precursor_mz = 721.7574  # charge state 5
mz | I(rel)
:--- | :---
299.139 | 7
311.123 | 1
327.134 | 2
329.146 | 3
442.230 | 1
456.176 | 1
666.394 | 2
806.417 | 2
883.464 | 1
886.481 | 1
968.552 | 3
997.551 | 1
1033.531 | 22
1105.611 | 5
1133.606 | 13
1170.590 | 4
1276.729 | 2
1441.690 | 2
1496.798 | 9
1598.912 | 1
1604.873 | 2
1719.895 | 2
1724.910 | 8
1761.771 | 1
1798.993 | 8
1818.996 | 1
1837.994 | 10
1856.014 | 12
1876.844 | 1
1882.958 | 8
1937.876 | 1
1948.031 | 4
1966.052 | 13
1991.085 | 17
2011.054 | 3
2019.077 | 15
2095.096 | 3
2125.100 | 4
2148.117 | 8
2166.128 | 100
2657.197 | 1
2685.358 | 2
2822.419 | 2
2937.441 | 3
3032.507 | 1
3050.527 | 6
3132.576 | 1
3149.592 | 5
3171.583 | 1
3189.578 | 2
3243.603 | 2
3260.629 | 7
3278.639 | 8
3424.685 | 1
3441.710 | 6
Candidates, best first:
  YYEVLDHC(cam)SSILNKYDDNVKAYFKRGKAHA	90%
Formula: C162H242N44O48S
Theoretical neutral mass: 3603.7569 Da
Mass error: -1.7 ppm
Matched intensity: 21%
Backbone bonds with an ion: 13 of 29
Protein: AH receptor-interacting protein (AIP, O00170)
Observed mass: 3603.751 Da
Cleavage: one end was not made by the enzyme
Order taken from the database: C8-L12, D17-V19, K20-A30
Ion assignments:
mz,ion
1276.73,y11
1604.87,y14
1719.90,y15
1882.96,y16
2011.05,y17
2125.10,y18
2685.36,y23
2822.42,y24
2937.44,y25
3050.53,y26
3149.59,y27
3278.64,y28
3441.71,y29
327.13,b2
456.18,b3
3032.51,y26-H2O
3132.58,y27-NH3
3260.63,y28-H2O
3424.69,y29-NH3
299.14,a2
329.15,int. DNV

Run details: The sample is from Homo sapiens. The sample: strain: HEK 293T cells (expression host); material: purified recombinant Sgk3 protein; extract: GluC digest. The peptides result from digestion with Glu-C. Instrument of acquisition: Q Exactive. Multiply charged fragments may be listed at their singly charged m/z, since the data were charge-deconvoluted.